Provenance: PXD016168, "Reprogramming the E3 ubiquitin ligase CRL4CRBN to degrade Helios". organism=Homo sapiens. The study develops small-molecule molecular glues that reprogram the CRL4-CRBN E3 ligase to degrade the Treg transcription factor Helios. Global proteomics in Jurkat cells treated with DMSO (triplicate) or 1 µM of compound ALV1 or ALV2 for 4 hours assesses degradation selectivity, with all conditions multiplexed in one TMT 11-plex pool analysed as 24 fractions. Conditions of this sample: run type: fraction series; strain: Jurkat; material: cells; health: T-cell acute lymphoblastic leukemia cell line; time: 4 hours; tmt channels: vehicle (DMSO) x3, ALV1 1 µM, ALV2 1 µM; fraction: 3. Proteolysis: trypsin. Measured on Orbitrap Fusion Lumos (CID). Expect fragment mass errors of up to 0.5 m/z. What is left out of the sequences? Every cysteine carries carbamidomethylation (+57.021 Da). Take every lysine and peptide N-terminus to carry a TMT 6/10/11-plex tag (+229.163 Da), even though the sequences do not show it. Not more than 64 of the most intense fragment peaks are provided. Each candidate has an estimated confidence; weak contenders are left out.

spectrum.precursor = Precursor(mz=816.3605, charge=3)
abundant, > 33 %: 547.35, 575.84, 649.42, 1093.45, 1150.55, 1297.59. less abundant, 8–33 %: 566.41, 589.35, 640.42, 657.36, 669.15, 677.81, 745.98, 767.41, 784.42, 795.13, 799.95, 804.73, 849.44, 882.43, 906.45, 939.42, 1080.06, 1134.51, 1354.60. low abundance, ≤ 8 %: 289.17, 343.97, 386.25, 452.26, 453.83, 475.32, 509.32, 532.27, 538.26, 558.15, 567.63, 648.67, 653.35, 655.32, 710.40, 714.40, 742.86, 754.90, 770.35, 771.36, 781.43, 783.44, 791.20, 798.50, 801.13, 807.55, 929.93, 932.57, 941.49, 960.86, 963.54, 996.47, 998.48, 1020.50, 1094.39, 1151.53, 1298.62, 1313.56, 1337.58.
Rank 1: NMGGPYGGGNYGPGGS[+27.9949]GGSGGYGGR
Estimated confidence: 0.90
Formula: C99[13C]4H148N31[15N]O36S
Monoisotopic mass: 2446.0559 Da
Precursor error: +1.5 ppm
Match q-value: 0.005
Measured neutral mass: 2446.060 Da
Order not shown by the fragments: N1-M2, P5-Y6, G23-R25
Peak identities:
289.17  y3
452.26  y4
475.32  b2
509.32  y5
532.27  b3
538.26  y13-H2O(2+)
547.35  y13(2+)
566.41  y6
575.84  y14(2+)
589.35  b4
649.42  b11(2+)
653.35  y7
657.36  y15(2+)
677.81  b12(2+)
710.40  y8
714.40  y16(2+)
742.86  y17(2+)
745.98  b14-H2O(2+)
754.90  b14(2+)
767.41  y9
783.44  b15(2+)
799.95  y19(2+)
849.44  b6
882.43  y10
906.45  b7
929.93  y21(2+)
932.57  b19-H2O(2+)
939.42  y11
941.49  b19(2+)
963.54  b8
996.47  y12
998.48  b21(2+)
1020.50  b9
1080.06  b22(2+)
1093.45  y13
1094.39  y13 iso1
1134.51  b10
1150.55  y14
1151.53  y14 iso1
1297.59  b11
1298.62  b11 iso1
1313.56  y15
1337.58  b12-NH3
1354.60  b12